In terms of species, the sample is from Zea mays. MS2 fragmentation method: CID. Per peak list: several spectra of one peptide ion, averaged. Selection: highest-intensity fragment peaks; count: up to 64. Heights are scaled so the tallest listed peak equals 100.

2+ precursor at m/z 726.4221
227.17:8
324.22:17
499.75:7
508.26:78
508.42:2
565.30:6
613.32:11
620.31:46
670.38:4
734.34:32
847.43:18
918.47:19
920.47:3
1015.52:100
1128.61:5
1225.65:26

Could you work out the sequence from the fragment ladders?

For the precursor at m/z 726.4221 in charge state 2+, the neutral mass is 1450.830 Da.

y ions: C-terminus first, starting mass water plus a proton (19.018):
y? 620.31: +601.29 = a gap of unknown composition
y? 734.34: +114.03 = N
y? 847.43: +113.09 = L/I
y? 918.47: +71.04 = A
y? 1015.52: +97.05 = P
y? 1128.61: +113.09 = L/I
y? 1225.65: +97.04 = P
Whole peptide (MH+) minus the last y ion: 226.19 = maybe L/I + L/I

With a proton (1.007) as the starting point, the b ladder from the N-terminus reads:
b2 227.17: +226.16 = maybe L/I + L/I
b3 324.22: +97.05 = P

Combined: {226.16}PLPALN{601.29}. These steps give only the mass of each gap. L stands for leucine or isoleucine, which have the same mass.

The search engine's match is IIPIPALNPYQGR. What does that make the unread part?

- II: calculated 226.168, observed 226.16
- PYQGR: calculated 601.297, observed 601.29
Its calculated mass is 1450.830 Da, and the precursor gives 1450.830.

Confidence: 0.99
What each peak is:
227.17 b2
324.22 b3
499.75 y9-NH3²⁺
508.26 y9²⁺
613.32 y11²⁺
620.31 y5
734.34 y6
847.43 y7
918.47 y8
1015.52 y9
1128.61 y10
1225.65 y11